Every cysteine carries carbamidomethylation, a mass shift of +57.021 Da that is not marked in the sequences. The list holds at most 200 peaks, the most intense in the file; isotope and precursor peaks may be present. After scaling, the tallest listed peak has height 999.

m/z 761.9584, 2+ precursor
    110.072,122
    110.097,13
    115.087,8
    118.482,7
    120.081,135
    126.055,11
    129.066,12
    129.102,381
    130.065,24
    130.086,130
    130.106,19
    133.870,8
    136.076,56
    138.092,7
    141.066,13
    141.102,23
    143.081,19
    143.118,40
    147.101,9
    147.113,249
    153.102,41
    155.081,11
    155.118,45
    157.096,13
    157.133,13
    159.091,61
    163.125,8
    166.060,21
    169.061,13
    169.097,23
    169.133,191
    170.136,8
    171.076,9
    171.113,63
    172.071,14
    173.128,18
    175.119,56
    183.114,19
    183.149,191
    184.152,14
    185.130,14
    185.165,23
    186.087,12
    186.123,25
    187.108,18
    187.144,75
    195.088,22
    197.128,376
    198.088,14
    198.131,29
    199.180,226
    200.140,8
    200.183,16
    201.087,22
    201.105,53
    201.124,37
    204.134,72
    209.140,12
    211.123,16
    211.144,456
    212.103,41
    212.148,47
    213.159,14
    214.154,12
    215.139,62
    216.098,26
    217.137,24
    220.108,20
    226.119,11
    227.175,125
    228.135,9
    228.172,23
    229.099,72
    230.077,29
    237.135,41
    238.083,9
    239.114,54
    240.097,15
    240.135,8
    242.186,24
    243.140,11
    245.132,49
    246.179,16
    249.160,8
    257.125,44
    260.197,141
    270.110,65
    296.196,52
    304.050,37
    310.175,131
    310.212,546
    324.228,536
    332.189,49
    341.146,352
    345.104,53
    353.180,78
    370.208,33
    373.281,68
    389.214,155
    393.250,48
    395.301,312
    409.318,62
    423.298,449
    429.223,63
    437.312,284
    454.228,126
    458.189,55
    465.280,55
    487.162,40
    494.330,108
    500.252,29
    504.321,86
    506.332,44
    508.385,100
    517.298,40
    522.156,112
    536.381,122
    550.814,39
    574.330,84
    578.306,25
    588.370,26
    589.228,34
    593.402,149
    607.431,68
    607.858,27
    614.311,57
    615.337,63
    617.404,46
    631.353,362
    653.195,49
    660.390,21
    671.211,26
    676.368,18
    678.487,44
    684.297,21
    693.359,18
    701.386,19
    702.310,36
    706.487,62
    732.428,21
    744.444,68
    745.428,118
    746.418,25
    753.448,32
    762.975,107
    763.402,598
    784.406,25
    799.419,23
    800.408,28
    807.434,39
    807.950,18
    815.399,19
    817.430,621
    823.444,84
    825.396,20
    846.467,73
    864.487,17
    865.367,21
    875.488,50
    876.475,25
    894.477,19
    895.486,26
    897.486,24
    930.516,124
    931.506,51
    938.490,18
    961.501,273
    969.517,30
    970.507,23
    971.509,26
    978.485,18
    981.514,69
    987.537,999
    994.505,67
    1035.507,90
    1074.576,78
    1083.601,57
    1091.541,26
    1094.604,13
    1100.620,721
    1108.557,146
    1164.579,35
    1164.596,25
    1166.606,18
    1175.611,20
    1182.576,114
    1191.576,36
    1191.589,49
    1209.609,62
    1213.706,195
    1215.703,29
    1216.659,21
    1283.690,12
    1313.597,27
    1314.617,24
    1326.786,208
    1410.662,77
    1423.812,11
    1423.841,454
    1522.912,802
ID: VPLILGIWGGKGQGK
Estimated confidence: firm, 99%
Modified residues: none
Calculated monoisotopic mass: 1521.9031 Da
Error: -0.6 ppm
Share of listed intensity explained: 61%
Bonds covered: 13 of 14
Observed mass: 1521.902 Da
Residues the ladder does not order: G10-K11
Explained peaks: y10 = 987.537 | prec = 1522.912 | y11 = 1100.620 | y8 = 817.430 | b3 = 310.212 | PLI internal = 324.228 | PL internal = 211.144 | y14 = 1423.841 | b4 = 423.298 | y1-H2O = 129.102 | b2 = 197.128 | y7 = 631.353 | a4 = 395.301 | PLIL internal = 437.312 | y1 = 147.113 | LI-CO internal = 199.180 | y13 = 1326.786 | y12 = 1213.706 | a2 = 169.133 | PL-CO internal = 183.149 | y4 = 389.214 | b6 = 593.402 | y1-NH3 = 130.086 | LI internal = 227.175 | y9 = 930.516 | b5 = 536.381 | PLILG internal = 494.330 | a5 = 508.385 | y6 = 574.330 | y2 = 204.134 | WGGK internal = 429.223 | LG internal = 171.113 | b7 = 706.487 | immonium W = 159.091 | y11-NH3 = 1083.601 | y3 = 332.189 | PL internal 13C = 212.148 | a7 = 678.487 | LG-CO internal = 143.118 | y11++ = 550.814 | prec-NH3++ = 753.448 | b2 13C = 198.131 | y8-NH3 = 800.408 | y10-NH3 13C = 971.509 | y2-H2O = 186.123 | y10-NH3 = 970.507 | b13++ = 660.390 | y1-H2O 13C = 130.106 | y2-NH3 = 187.108 | LI-CO internal 13C = 200.183 | PL-CO internal 13C = 184.152 | GQ internal = 186.087 | a2 13C = 170.136

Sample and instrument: In terms of species, the sample is from Brachypodium distachyon. Experimental condition: material: leaf; health: healthy; extract: co-immunoprecipitation eluate, in-gel trypsin digest. Digested with trypsin. Instrument | Q Exactive HF. The software merged each recognised isotope cluster into one peak at charge 1.